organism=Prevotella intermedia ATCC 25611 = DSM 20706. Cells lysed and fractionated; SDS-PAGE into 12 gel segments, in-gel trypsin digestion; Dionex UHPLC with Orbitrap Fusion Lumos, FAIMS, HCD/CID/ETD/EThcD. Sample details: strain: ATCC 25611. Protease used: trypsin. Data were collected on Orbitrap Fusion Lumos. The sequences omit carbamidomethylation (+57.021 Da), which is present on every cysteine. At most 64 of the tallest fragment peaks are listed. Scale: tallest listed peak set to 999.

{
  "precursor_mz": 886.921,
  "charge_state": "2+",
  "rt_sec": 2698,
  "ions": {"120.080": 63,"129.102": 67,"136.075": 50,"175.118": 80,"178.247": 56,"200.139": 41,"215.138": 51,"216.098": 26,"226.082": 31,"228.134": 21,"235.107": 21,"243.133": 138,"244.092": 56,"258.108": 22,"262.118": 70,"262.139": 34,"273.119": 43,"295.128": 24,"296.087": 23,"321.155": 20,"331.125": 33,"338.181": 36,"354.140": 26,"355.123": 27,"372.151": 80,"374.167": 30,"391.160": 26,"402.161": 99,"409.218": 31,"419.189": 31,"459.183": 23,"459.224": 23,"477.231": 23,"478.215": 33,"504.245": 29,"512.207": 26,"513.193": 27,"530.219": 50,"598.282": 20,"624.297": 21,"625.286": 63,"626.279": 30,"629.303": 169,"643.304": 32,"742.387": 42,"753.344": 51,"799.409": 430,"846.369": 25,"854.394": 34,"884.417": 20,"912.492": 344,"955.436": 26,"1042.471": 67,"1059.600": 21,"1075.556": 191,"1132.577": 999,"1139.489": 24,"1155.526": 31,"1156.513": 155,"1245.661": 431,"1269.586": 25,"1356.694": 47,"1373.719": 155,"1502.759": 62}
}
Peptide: LEFNINSTTGAFTN(+0.98)DK 0.80
Labelled peaks: 120.080 is immonium F, 129.102 is y1-H2O, 215.138 is a2, 243.133 is b2, 262.139 is y2, 419.189 is y8-NH3^2, 478.215 is y4, 504.245 is b4, 625.286 is y5, 753.344 is y7, 854.394 is y8, 955.436 is y9, 1042.471 is y10, 1139.489 is y11-NH3, 1156.513 is y11, 1269.586 is y12